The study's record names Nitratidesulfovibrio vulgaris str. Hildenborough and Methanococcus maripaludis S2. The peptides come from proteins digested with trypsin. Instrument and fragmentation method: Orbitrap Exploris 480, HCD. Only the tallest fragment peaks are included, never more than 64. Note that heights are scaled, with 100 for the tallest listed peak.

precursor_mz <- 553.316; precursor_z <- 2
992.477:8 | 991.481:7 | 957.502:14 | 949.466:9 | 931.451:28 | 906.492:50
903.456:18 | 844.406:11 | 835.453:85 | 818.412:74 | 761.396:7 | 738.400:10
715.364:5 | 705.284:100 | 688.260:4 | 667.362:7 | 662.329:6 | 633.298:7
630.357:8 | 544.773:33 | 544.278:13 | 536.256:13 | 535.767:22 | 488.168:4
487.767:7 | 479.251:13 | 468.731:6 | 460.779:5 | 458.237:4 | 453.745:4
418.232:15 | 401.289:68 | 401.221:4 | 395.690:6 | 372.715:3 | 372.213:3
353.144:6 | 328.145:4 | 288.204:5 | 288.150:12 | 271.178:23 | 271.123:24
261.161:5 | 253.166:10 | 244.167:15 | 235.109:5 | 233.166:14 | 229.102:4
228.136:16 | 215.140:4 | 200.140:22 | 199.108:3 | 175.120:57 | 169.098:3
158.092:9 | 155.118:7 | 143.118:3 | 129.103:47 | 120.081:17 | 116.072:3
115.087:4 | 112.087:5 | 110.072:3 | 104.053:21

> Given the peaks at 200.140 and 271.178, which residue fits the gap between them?
The observed gap, 71.038, agrees with the residue mass of alanine (A), 71.037.

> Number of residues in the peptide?
10 residues long.

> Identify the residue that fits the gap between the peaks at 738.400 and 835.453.
A difference of 97.053 is observed; it matches proline (P), residue mass 97.053.

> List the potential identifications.
AKAPAMLFTR (confidence 0.99)

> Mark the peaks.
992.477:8 unknown | 991.481:7 unknown | 957.502:14 unknown | 949.466:9 unknown | 931.451:28 unknown | 906.492:50 y8
903.456:18 unknown | 844.406:11 unknown | 835.453:85 y7 | 818.412:74 unknown | 761.396:7 unknown | 738.400:10 y6
715.364:5 unknown | 705.284:100 unknown | 688.260:4 unknown | 667.362:7 y5 | 662.329:6 unknown | 633.298:7 unknown
630.357:8 unknown | 544.773:33 unknown | 544.278:13 unknown | 536.256:13 unknown | 535.767:22 unknown | 488.168:4 unknown
487.767:7 unknown | 479.251:13 unknown | 468.731:6 unknown | 460.779:5 unknown | 458.237:4 unknown | 453.745:4 y8^2
418.232:15 y7^2 | 401.289:68 unknown | 401.221:4 unknown | 395.690:6 unknown | 372.715:3 unknown | 372.213:3 unknown
353.144:6 unknown | 328.145:4 unknown | 288.204:5 unknown | 288.150:12 unknown | 271.178:23 b3 | 271.123:24 unknown
261.161:5 unknown | 253.166:10 b3-18 | 244.167:15 unknown | 235.109:5 unknown | 233.166:14 unknown | 229.102:4 unknown
228.136:16 unknown | 215.140:4 unknown | 200.140:22 b2 | 199.108:3 unknown | 175.120:57 y1 | 169.098:3 unknown
158.092:9 y1-17 | 155.118:7 unknown | 143.118:3 unknown | 129.103:47 unknown | 120.081:17 immonium F | 116.072:3 unknown
115.087:4 unknown | 112.087:5 immonium R-17 | 110.072:3 unknown | 104.053:21 immonium M

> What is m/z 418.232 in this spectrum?
m/z 418.232 is identified as y7^2, representing the last 7 residues (PAMLFTR), charge 2+.

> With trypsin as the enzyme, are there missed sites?
1; cleavage was missed after K2.

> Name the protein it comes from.
3-octaprenyl-4-hydroxybenzoate carboxy-lyase family protein (DVU_2320, Q729N0, Nitratidesulfovibrio vulgaris), residues 42 to 51.